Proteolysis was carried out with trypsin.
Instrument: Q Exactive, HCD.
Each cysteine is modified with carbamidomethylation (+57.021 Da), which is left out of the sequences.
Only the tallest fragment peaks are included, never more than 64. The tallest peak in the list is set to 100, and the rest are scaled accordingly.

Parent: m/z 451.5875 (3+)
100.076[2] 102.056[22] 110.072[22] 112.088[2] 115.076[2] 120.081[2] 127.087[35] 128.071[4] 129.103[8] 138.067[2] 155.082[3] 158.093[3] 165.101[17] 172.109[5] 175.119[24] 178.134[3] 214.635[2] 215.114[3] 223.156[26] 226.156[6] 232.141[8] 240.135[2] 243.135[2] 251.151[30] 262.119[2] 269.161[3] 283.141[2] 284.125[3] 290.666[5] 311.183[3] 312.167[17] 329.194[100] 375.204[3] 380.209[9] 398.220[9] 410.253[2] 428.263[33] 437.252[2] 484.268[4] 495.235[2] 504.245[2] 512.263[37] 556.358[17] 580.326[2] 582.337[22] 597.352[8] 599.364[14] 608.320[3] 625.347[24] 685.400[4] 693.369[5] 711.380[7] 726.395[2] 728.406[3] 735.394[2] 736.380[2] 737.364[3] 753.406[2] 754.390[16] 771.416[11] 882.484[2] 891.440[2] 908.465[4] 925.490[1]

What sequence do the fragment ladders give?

Neutral mass 1351.741 Da (precursor m/z 451.5875, 3+).

For the y series, read from the C-terminus and start from water plus a proton (19.018):
y1 175.119: +156.101 = R
y2 232.141: +57.022 = G
y3 329.194: +97.053 = P
y4 428.263: +99.069 = V
y5 599.364: +171.101 = K(+43.01)
y6 728.406: +129.042 = E
What remains between the final y ion and the whole peptide (MH+)? 624.34 = residues left unassigned

The b ions, taken from the N-terminus, build up from a proton (1.007):
b2 251.151: +250.144 = a gap, perhaps H + L/I
b3 398.220: +147.069 = F
b4 512.263: +114.043 = N
b5 625.347: +113.084 = L/I
b6 754.390: +129.043 = E
b7 925.490: +171.100 = K(+43.01)

Putting the steps together: (250.144 Da)FNLEK[Carbamyl]VPGR. This is not a full sequence. Mass does not tell L from I, so L stands for either.

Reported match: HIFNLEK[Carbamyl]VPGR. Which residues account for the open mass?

HI accounts for the 250.144 gap (calc. 250.143).
Total: 1351.736 Da calculated, 1351.741 Da from the precursor.

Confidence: 0.90
Interpreted peaks: y3 at 329.194; b4 at 512.263; PG-CO internal at 127.087; y4 at 428.263; b2 at 251.151; a2 at 223.156; y1 at 175.119; b5 at 625.347; y5-NH3 at 582.337; imm(E) at 102.056; imm(H) at 110.072; y3++ at 165.101; y3-NH3 at 312.167; b6 at 754.390; y5 at 599.364; b3-H2O at 380.209; b3 at 398.220; a5 at 597.352; y2 at 232.141; y6-NH3 at 711.380; a4 at 484.268; b7-NH3 at 908.465; IFN internal at 375.204; y1-NH3 at 158.093; y3-H2O at 311.183; b5-NH3 at 608.320; b6-NH3 at 737.364; y6 at 728.406; y2-NH3 at 215.114; PG internal at 155.082; imm(F) at 120.081; FN internal at 262.119; b6-H2O at 736.380; LE internal at 243.135; a6 at 726.395; imm(R-NH3) at 112.088; y4++ at 214.635; y4-H2O at 410.253; FNLE internal at 504.245; b4-NH3 at 495.235; b7 at 925.490